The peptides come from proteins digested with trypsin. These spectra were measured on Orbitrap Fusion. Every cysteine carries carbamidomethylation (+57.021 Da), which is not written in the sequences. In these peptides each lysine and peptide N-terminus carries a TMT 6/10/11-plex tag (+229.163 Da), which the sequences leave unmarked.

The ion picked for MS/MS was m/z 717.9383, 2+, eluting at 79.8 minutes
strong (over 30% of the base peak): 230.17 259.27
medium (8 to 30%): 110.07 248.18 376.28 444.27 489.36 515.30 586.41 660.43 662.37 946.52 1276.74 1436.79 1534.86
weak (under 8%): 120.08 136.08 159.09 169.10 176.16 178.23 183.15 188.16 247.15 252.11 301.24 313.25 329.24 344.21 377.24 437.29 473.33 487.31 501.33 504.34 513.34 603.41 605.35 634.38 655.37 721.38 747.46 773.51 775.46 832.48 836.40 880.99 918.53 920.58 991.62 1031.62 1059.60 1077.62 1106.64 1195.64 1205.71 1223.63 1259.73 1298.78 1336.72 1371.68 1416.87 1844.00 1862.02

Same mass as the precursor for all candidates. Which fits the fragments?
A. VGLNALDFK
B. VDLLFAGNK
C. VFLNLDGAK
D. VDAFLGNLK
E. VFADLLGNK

The answer is VDAFLGNLK, option D. How many b and y ions match? 4 for A, 6 for B, 5 for C, 16 for D and 8 for E.

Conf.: near certain
Annotated peaks: 376.28: y1 +K, 489.36: y2 +L, 603.41: y3 +N, 660.43: y4 +G, 773.51: y5 +L, 920.58: y6 +F, 991.62: y7 +A, 1106.64: y8 +D, 329.24: b1 +V, 444.27: b2 +D, 515.30: b3 +A, 662.37: b4 +F, 775.46: b5 +L, 832.48: b6 +G, 946.52: b7 +N, 1059.60: b8 +L, 301.24: a1, 487.31: a3, 634.38: a4, 747.46: a5, 918.53: a7, 1031.62: a8, 120.08: imm. F, 230.17: intact tag